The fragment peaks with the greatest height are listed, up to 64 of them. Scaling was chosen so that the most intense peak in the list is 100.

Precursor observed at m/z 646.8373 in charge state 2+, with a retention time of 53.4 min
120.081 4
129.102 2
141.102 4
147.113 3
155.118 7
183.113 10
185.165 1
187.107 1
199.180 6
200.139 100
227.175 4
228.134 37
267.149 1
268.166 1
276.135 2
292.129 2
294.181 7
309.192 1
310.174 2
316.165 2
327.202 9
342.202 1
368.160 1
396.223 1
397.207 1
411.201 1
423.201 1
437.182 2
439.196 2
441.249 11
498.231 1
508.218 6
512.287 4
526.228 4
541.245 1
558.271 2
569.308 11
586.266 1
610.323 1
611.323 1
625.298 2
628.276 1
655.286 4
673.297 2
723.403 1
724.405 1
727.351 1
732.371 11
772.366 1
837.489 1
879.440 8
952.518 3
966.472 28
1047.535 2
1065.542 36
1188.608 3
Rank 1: NIVSFYGAFFK
P(correct): 0.99
PTMs: none
Formula: C65H89N13O15
Monoisotopic mass: 1291.6601 Da
Mass error: -0.0 ppm
Ion assignments:
120.081 4 immonium F
129.102 2 y1-H2O
141.102 4 ?
147.113 3 y1
155.118 7 ?
183.113 10 ?
185.165 1 ?
187.107 1 int VS
199.180 6 ?
200.139 100 a2
227.175 4 ?
228.134 37 b2
267.149 1 ?
268.166 1 ?
276.135 2 int GAF
292.129 2 int YGA
294.181 7 y2
309.192 1 b3-H2O
310.174 2 b3-NH3
316.165 2 ?
327.202 9 b3
342.202 1 ?
368.160 1 int FYG
396.223 1 b4-H2O
397.207 1 b4-NH3
411.201 1 ?
423.201 1 int GAFF
437.182 2 ?
439.196 2 int FYGA
441.249 11 y3
498.231 1 ?
508.218 6 ?
512.287 4 y4
526.228 4 ?
541.245 1 ?
558.271 2 ?
569.308 11 y5
586.266 1 ?
610.323 1 ?
611.323 1 ?
625.298 2 ?
628.276 1 ?
655.286 4 ?
673.297 2 ?
723.403 1 ?
724.405 1 ?
727.351 1 ?
732.371 11 y6
772.366 1 ?
837.489 1 ?
879.440 8 y7
952.518 3 ?
966.472 28 y8
1047.535 2 y9-H2O
1065.542 36 y9
1188.608 3 ?

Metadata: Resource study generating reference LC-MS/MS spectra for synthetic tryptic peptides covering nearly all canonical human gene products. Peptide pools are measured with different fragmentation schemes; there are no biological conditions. Experimental condition: run type: standard. Peptides were fragmented with HCD. Sample: chemically synthesised peptides.